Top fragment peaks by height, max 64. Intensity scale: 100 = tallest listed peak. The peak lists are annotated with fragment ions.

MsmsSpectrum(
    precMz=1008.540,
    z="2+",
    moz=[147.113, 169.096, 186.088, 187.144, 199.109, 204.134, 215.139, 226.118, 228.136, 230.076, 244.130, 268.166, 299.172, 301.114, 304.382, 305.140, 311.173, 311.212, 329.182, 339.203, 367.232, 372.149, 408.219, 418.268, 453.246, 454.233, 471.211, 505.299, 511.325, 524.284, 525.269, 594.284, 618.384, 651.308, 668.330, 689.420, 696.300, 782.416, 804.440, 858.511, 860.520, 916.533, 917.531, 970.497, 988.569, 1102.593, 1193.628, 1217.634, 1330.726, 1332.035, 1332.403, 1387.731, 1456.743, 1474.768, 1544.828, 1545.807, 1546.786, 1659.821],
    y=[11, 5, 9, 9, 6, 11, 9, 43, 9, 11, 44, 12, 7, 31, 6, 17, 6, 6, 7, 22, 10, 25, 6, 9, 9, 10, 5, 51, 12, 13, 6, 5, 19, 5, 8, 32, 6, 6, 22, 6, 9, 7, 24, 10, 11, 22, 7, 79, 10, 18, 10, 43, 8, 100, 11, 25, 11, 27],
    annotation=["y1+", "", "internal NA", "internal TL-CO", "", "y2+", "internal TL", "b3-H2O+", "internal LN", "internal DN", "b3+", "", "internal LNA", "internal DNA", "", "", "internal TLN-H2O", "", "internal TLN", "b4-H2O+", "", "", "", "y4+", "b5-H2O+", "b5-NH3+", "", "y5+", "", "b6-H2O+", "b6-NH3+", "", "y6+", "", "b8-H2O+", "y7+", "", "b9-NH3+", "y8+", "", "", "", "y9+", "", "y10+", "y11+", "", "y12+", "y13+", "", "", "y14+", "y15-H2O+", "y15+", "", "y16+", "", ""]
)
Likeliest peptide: AATLNASGIDNALDALSLTGK - 90%
Calculated mass: 2015.0535 Da
Backbone bonds with an ion: 16 of 20
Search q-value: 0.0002
Species: Verticillium dahliae
Measured neutral mass: 2015.065 Da
Order taken from the database: A1-T3, L4-N5, L18-T19

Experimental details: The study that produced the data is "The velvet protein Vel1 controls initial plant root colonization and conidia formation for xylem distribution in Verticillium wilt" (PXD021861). The specimen is from Verticillium dahliae JR2. Sample conditions: strain: JR2; material: mycelium; medium: potato dextrose medium; time: 72 h growth; extract: GFP-Trap affinity pull-down. The proteins underwent trypsin digestion. Measured on Q Exactive HF. Fragment peaks have been charge-reduced to 1+ wherever their charge could be determined.